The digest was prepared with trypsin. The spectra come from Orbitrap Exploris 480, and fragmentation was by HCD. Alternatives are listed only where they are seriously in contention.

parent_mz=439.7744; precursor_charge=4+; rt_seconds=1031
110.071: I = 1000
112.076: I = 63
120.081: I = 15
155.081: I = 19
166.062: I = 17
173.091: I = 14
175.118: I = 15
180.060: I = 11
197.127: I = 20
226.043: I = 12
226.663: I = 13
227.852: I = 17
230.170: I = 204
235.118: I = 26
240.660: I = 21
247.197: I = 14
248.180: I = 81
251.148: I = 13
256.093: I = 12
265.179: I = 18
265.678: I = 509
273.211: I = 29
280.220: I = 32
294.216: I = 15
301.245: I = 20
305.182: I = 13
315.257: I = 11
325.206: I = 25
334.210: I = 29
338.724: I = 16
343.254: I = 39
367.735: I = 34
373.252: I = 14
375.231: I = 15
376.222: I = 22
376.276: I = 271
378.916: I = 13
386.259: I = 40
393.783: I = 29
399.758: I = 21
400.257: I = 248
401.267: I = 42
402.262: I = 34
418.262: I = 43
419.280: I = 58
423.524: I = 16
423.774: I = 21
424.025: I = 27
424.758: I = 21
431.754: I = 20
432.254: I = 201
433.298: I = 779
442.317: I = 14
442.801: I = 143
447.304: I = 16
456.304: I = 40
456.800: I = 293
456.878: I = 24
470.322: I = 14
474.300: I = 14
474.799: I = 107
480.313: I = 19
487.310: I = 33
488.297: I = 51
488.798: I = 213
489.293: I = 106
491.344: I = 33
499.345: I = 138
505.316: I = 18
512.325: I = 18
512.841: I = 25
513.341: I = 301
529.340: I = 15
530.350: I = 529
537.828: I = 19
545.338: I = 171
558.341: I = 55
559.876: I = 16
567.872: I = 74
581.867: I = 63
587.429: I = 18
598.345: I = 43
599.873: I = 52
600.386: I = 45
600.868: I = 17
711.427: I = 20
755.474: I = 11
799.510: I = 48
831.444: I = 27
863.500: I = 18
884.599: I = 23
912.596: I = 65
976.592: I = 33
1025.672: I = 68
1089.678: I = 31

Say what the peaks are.
110.071 immonium H, 433.298 y2, 530.350 y3, 265.678 y3++, 376.276 y1, 488.798 b4++, 230.170 tag ion, 432.254 b3++, 545.338 b5++, 1025.672 b5-CH4SO, 912.596 b4-CH4SO, 799.510 b3-CH4SO, 367.735 b2++, 976.592 b4, 1089.678 b5, 334.210 y4++, 424.025 p-CH4SO++++ M+1, 235.118 int. HP, 423.774 p-CH4SO++++, 155.081 int. PG, 587.429 b1, 863.500 b3, 294.216 b1++, 251.148 int. LH

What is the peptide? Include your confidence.
1. [TMT6plex]-K[TMT6plex]M[Oxidation]EILHPGK[TMT6plex]: 0.99

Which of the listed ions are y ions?
y1, y2, y3 and y4.

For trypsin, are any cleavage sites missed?
1 missed, following K1.

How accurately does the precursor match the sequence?
m/z calculated: 439.7744. Resulting error: 0.0 ppm.